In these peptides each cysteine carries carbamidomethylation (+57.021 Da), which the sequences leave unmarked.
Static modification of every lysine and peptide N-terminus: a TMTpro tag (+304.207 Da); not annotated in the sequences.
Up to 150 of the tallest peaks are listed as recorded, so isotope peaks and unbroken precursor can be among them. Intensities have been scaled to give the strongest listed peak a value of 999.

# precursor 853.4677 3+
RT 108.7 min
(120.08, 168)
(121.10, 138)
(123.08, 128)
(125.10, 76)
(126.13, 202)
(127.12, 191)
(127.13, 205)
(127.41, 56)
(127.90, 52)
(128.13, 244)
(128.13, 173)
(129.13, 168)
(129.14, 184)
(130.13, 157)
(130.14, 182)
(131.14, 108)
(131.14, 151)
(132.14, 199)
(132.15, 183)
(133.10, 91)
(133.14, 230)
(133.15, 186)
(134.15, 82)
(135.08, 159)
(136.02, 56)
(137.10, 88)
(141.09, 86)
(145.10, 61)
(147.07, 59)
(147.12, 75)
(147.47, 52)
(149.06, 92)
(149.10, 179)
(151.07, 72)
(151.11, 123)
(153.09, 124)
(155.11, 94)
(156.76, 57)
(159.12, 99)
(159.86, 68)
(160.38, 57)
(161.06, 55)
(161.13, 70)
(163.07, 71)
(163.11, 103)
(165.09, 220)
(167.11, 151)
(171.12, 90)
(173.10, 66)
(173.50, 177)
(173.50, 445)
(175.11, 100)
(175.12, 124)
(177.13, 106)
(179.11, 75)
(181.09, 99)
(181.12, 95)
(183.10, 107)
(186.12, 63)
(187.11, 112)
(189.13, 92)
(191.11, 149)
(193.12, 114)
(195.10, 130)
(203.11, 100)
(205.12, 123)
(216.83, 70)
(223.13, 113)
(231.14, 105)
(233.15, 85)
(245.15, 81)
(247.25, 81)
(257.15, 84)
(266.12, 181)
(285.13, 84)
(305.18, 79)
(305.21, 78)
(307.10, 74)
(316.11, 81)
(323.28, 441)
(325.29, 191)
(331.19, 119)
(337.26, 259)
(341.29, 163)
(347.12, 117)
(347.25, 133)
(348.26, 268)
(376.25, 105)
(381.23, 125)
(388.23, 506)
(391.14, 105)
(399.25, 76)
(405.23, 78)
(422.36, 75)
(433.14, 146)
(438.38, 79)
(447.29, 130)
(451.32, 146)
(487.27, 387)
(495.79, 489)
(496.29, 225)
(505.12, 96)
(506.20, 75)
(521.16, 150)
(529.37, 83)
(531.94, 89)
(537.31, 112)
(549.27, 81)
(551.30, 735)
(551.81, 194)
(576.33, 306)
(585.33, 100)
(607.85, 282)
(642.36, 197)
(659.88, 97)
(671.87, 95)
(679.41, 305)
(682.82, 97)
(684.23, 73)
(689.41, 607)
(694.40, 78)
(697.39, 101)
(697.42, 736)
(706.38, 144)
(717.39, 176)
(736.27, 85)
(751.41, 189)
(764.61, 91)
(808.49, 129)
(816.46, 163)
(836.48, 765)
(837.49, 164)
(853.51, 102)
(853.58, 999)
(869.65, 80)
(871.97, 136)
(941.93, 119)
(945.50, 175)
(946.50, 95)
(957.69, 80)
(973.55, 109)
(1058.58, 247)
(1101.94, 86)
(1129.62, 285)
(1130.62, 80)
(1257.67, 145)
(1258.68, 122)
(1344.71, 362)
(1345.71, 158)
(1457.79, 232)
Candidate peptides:
  AAELFHQLSQALEVLTDAAAR (99%)
Chemical formula: C107[13C]7H185N29[15N]2O35 | Calculated mass: 2557.3825 Da | Mass error: -0.5 ppm | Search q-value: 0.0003
Fragment ions: [(836.48, "b5"), (551.30, "b7^2"), (689.41, "b4"), (388.23, "y4"), (487.27, "b6^2"), (1344.71, "y13"), (576.33, "b3"), (1129.62, "y11"), (607.85, "b8^2"), (348.26, "a1"), (1058.58, "y10"), (128.13, "reporter ion"), (1457.79, "y14"), (133.14, "reporter ion"), (127.13, "reporter ion"), (126.13, "reporter ion"), (132.14, "reporter ion"), (642.36, "b9-H2O^2"), (551.81, "b7^2 M+1"), (127.12, "reporter ion"), (133.15, "reporter ion"), (129.14, "reporter ion"), (132.15, "reporter ion"), (130.14, "reporter ion"), (717.39, "y7"), (945.50, "y9"), (128.13, "reporter ion"), (120.08, "imm F"), (129.13, "reporter ion"), (837.49, "b5 M+1"), (816.46, "y8"), (1345.71, "y13 M+1"), (130.13, "reporter ion"), (131.14, "reporter ion"), (1257.67, "y12"), (706.38, "b10-H2O^2"), (871.97, "b13^2"), (447.29, "b2"), (808.49, "a5"), (175.12, "y1"), (1258.68, "y12 M+1"), (973.55, "b6"), (131.14, "reporter ion"), (376.25, "b1"), (946.50, "y9 M+1"), (134.15, "reporter ion"), (1130.62, "y11 M+1"), (305.21, "cleaved tag")]

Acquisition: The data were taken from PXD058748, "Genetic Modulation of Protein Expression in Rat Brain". The sample material stems from Rattus norvegicus. Sample conditions: material: whole brain. Proteolytic enzyme: trypsin. Mass spectrometer: Orbitrap Fusion. Fragmentation method: HCD.